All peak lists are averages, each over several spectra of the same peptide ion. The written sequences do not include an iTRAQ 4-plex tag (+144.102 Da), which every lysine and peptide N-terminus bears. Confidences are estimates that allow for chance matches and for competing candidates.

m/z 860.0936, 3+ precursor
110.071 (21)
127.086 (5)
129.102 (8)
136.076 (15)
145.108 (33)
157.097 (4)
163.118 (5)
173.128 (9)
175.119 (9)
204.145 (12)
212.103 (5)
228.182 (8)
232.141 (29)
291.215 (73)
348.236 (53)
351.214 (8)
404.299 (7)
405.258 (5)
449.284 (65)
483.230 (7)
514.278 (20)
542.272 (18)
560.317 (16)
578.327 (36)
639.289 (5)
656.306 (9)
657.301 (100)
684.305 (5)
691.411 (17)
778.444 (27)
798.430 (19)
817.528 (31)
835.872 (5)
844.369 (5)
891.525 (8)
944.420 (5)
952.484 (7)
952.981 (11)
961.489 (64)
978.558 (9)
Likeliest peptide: SFYDPNDRNSPYSLSIETGK, 0.99
Formula: C108[13C]6H172N28[15N]2O38; Order not fixed by the main ion series: F2-Y3, P5-D7, R8-Y12
Assigned peaks:
110.071 (21) = n/a
127.086 (5) = n/a
129.102 (8) = n/a
136.076 (15) = imm Y
145.108 (33) = intact tag
157.097 (4) = n/a
163.118 (5) = n/a
173.128 (9) = n/a
175.119 (9) = n/a
204.145 (12) = a1
212.103 (5) = internal PN
228.182 (8) = n/a
232.141 (29) = b1
291.215 (73) = y1
348.236 (53) = y2
351.214 (8) = a2
404.299 (7) = n/a
405.258 (5) = n/a
449.284 (65) = y3
483.230 (7) = internal PNDR
514.278 (20) = a3
542.272 (18) = b3
560.317 (16) = y4-18
578.327 (36) = y4
639.289 (5) = b4-18
656.306 (9) = n/a
657.301 (100) = b4
684.305 (5) = internal PNDRNS
691.411 (17) = y5
778.444 (27) = y6
798.430 (19) = y13^2
817.528 (31) = n/a
835.872 (5) = n/a
844.369 (5) = b13^2
891.525 (8) = y7
944.420 (5) = n/a
952.484 (7) = y16-18^2
952.981 (11) = y16-17^2
961.489 (64) = y16^2
978.558 (9) = y8

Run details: Organism: Plasmodium falciparum. Tandem mass spectra were obtained by HCD.